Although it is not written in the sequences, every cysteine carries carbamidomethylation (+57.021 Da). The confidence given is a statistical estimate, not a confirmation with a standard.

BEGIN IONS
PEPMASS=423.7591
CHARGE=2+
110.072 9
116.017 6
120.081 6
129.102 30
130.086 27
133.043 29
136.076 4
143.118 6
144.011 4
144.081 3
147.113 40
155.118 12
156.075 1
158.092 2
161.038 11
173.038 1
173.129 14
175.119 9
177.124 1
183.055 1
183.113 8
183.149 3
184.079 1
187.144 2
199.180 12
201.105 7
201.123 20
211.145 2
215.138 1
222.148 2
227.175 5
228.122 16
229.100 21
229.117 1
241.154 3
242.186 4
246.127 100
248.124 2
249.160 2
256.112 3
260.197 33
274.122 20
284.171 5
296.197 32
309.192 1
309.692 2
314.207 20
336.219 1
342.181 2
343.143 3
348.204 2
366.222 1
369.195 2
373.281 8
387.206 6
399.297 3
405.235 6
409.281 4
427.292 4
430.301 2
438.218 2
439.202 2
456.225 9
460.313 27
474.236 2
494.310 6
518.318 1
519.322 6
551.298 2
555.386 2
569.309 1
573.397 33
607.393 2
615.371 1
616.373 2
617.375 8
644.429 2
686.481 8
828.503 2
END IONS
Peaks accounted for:
147.113  y1
260.197  y2
373.281  y3
460.313  y4
573.397  y5
686.481  y6
274.122  b2
387.206  b3
474.236  b4
129.102  y1-H2O
130.086  y1-NH3
242.186  y2-H2O
222.148  y4-NH3^2
555.386  y5-H2O
256.112  b2-H2O
369.195  b3-H2O
456.225  b4-H2O
569.309  b5-H2O
133.043  a1
246.127  a2
173.129  int. IS-CO
183.113  int. IS-H2O
199.180  int. LI-CO
201.123  int. IS
227.175  int. LI
296.197  int. LIS-H2O
314.207  int. LIS
427.292  int. LISL
Assignment: CLISLLK
ID confidence: 0.45
Lower-ranked matches: CIISIIK (confidence 0.45)
I/L variants: identical fragment masses.
Measured neutral mass: 845.504 Da

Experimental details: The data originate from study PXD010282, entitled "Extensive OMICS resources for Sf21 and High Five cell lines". Species listed for the study: Spodoptera frugiperda and Trichoplusia ni. Protease: trypsin. Fragment m/z values are singly charged equivalents where a charge could be assigned, and as recorded otherwise.